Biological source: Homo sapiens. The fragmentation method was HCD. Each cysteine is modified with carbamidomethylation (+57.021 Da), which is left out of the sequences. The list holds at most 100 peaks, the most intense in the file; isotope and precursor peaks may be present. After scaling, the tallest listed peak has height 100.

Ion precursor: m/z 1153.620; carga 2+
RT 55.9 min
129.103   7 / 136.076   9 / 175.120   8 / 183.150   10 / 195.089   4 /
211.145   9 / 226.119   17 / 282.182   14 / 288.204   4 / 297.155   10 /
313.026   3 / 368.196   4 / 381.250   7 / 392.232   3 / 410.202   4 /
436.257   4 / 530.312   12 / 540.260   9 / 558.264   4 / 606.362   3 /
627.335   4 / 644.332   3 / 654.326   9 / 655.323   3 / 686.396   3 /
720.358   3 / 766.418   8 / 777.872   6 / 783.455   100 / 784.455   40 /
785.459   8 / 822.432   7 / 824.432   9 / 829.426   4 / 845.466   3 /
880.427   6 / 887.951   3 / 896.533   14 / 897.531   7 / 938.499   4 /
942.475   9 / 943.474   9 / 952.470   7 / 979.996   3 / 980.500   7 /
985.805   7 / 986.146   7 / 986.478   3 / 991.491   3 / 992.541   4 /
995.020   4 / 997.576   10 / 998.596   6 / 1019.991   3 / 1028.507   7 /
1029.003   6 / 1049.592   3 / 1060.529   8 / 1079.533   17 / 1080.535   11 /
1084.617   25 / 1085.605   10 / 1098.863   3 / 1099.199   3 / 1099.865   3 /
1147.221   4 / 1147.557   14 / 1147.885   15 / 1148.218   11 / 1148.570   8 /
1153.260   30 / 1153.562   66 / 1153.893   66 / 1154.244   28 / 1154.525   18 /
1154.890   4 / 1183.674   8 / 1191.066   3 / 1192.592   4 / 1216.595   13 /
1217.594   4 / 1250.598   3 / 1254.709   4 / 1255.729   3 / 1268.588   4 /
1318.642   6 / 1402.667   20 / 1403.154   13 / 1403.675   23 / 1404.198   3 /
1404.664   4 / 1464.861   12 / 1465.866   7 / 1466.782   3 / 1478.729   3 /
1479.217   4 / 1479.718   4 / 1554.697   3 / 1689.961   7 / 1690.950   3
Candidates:
- (pyro)-QALYASPQPLAVSTLPGVGQVAR: 90%
PTMs: cyclisation to pyroglutamate on the N-terminus
Theoretical neutral mass: 2305.2430 Da
Protein match: Kelch-like protein 29 (KLHL29, Q96CT2)
Position in protein: 224-246
Protein's organism: Homo sapiens
Measured neutral mass: 2305.225 Da
Residues whose order the peaks leave open: Q1-S6, P7-Q8, P9-L10, G17-V18, G19-A22
Fragment ions: [(783.455, "y8"), (784.455, "y8 iso1"), (1084.617, "y11"), (896.533, "y9"), (282.182, "internal PLA"), (530.312, "y5"), (1464.861, "y15"), (997.576, "y10"), (136.076, "Imm-Y"), (175.120, "y1"), (1183.674, "y12"), (785.459, "y8 iso2"), (766.418, "y8-NH3"), (897.531, "y9 iso1"), (1465.866, "y15 iso1"), (1689.961, "y17"), (381.250, "internal PLAV"), (410.202, "internal SPQP"), (1254.709, "y13"), (436.257, "internal PQPL"), (606.362, "internal PQPLAV"), (686.396, "y7")]